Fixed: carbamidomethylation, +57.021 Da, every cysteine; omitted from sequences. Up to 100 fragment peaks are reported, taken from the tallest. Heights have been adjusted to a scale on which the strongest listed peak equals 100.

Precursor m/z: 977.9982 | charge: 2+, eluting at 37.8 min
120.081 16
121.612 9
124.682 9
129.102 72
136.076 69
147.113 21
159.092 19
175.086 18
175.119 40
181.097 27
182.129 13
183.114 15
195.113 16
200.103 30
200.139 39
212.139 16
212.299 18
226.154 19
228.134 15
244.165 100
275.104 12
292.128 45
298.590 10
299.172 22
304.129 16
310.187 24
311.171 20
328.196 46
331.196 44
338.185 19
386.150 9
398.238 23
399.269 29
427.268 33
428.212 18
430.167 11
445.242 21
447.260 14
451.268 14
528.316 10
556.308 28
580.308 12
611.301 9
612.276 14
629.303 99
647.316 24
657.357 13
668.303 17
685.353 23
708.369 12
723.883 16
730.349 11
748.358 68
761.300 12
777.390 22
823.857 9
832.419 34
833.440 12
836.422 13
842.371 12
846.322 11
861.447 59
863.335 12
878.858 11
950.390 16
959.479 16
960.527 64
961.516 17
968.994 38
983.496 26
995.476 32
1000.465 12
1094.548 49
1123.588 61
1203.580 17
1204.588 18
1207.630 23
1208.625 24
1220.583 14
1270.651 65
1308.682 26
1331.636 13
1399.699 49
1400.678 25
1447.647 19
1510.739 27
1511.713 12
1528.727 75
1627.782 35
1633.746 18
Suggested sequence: KAQVEEFYVITW[+15.9949]NSPK - highly likely, 90%
PTMs: oxidation on W12
Precursor mass error: -0.9 ppm
Backbone bonds with an ion: 14 of 15
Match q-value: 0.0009
Measured neutral mass: 1953.982 Da
Ions assigned: 244.165 -> y2 | 629.303 -> y5-H2O | 1528.727 -> y12 | 129.102 -> y1-H2O | 136.076 -> immonium Y | 748.358 -> y6 | 1270.651 -> y10 | 960.527 -> y8 | 1123.588 -> y9 | 861.447 -> y7 | 1094.548 -> b9 | 1399.699 -> y11 | 328.196 -> b3 | 331.196 -> y3 | 200.139 -> b2 | 968.994 -> precursor-H2O 2+ | 1627.782 -> y13 | 832.419 -> b7 | 427.268 -> b4 | 995.476 -> b8 | 200.103 -> int(AQ) | 399.269 -> a4 | 556.308 -> b5 | 1510.739 -> b12 | 1308.682 -> b11 | 1208.625 -> b10 isotope | 647.316 -> y5 | 310.187 -> b3-H2O | 1207.630 -> b10 | 685.353 -> b6 | 299.172 -> int(AQV) | 445.242 -> y4 | 147.113 -> y1 | 311.171 -> b3-NH3 | 159.092 -> immonium W | 226.154 -> y2-H2O | 428.212 -> y4-NH3 | 120.081 -> immonium F | 304.129 -> int(TW[+15.9949]) | 183.114 -> b2-NH3 | 228.134 -> int(QV) | 182.129 -> b2-H2O | 657.357 -> a6 | 1511.713 -> y12-NH3 | 730.349 -> y6-H2O | 528.316 -> a5

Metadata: The sample was taken from Arabidopsis thaliana. Conditions of this sample: strain: Col-0; genotype: wild type; material: thylakoid grana fraction. enzyme=trypsin. How were the spectra acquired? On Q Exactive, using HCD.